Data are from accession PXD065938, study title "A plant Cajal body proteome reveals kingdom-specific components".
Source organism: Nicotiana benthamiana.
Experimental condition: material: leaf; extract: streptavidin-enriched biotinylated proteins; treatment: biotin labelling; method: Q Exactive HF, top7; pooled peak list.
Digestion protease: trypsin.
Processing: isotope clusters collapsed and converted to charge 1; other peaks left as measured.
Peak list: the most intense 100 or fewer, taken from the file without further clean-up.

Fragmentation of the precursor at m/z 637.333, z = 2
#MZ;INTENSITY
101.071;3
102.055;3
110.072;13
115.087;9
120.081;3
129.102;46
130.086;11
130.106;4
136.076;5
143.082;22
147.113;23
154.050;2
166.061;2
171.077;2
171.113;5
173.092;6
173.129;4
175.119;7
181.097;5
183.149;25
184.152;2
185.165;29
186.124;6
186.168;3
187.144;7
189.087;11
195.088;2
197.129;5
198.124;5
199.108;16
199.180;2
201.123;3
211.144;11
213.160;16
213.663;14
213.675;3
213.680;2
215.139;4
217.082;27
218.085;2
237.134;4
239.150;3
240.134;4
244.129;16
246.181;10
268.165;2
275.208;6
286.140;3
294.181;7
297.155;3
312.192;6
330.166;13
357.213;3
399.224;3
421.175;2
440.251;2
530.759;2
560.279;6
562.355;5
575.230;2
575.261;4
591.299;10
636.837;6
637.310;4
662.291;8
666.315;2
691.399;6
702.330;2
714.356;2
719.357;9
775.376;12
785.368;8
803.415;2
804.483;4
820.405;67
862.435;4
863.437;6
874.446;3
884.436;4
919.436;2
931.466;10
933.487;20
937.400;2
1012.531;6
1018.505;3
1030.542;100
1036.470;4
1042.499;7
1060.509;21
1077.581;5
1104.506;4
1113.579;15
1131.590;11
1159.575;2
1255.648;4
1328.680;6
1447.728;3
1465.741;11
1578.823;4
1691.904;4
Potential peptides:
1. AATPITQSEEVK	secure, 99%
Calculated monoisotopic mass: 1272.6561 Da
Explained intensity: 46%
Bonds covered: 8 of 11
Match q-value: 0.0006
Residues the ladder does not order: S8-E10
Annotation:
m/z 1030.542: y9+
m/z 820.405: y7+
m/z 129.102: y1-H2O+
m/z 147.113: y1+
m/z 143.082: b2+
m/z 933.487: y8+
m/z 244.129: b3+
m/z 1113.579: y10-H2O+
m/z 130.086: y1-NH3+
m/z 1131.590: y10+
m/z 246.181: y2+
m/z 591.299: y5+
m/z 115.087: a2+
m/z 719.357: y6+
m/z 294.181: internal TPI-H2O
m/z 312.192: internal TPI
m/z 1012.531: y9-H2O+
m/z 130.106: y1-H2O+ M+1
m/z 101.071: Q immonium
m/z 102.055: E immonium
m/z 357.213: y3-H2O+
m/z 440.251: internal PITQ
m/z 702.330: y6-NH3+